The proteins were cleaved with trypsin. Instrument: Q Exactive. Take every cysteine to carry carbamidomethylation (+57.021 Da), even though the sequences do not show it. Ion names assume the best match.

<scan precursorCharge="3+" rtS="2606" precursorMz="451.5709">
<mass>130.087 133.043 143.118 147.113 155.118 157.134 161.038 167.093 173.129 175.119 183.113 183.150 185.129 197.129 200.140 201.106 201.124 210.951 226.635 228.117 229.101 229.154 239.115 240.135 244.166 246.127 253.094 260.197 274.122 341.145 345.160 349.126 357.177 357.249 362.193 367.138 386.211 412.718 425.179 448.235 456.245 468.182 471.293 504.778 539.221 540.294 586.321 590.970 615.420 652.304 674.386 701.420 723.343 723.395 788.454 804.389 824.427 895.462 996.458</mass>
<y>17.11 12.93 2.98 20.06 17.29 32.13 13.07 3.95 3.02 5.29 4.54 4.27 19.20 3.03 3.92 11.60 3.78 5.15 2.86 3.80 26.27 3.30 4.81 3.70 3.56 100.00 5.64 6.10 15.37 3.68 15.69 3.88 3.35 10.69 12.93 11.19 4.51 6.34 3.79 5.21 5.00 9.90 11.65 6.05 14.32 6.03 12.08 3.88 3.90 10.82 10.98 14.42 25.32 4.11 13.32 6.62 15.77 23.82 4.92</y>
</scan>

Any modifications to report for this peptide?
No, nothing to report.

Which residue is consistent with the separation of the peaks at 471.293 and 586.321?
Subtraction gives 115.028, which matches the residue mass of aspartate (D) (115.027).

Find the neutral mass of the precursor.
Neutral mass = 3 × (m/z − 1.00728) = 1351.691 Da.

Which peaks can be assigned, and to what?
130.087: y1-NH3+
133.043: a1+
147.113: y1+
157.134: LA-CO internal
185.129: LA internal
239.115: TH internal
246.127: a2+
253.094: HD internal
260.197: y2+
274.122: b2+
345.160: b3+
357.249: y3+
362.193: y6++
367.138: HDN internal
412.718: y7++
425.179: ATHD internal
448.235: y8++
468.182: THDN internal
471.293: y4+
504.778: y9++
540.294: y10++
586.321: y5+
824.427: y7+
895.462: y8+
996.458: b9+

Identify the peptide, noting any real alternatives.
{"CLALATHDNPLK": 0.99}

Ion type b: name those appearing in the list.
b2, b3 and b9.

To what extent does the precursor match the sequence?
-0.7 ppm, based on a calculated m/z of 451.5712.

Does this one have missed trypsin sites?
No site was missed.